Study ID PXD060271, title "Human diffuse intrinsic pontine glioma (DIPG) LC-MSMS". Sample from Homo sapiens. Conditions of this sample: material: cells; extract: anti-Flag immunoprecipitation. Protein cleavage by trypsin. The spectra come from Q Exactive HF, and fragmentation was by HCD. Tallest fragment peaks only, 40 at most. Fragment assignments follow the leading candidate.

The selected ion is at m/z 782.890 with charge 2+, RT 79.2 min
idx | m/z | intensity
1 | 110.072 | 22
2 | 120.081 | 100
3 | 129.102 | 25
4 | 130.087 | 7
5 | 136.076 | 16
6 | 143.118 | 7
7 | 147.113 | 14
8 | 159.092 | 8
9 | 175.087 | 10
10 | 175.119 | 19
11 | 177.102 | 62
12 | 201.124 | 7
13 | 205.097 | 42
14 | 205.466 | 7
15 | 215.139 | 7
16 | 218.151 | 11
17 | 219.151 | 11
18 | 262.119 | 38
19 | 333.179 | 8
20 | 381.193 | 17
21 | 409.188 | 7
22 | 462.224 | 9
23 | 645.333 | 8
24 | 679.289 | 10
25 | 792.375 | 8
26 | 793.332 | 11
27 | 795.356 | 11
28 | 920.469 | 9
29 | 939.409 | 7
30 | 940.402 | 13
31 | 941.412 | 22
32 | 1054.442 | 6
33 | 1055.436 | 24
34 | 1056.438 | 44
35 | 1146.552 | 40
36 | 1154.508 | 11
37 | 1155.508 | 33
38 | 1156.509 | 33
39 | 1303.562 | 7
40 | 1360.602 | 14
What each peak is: 175.119 -> y1; 1146.552 -> y9; 205.097 -> b2; 645.333 -> b6; 920.469 -> b8; 177.102 -> a2; 120.081 -> imm F
Peptide matches:
* FGLTPEQFGE(cam)NLR (less likely, 35%)
* another sequence or form (more likely than not, 65%)
Measured neutral mass: 1563.765 Da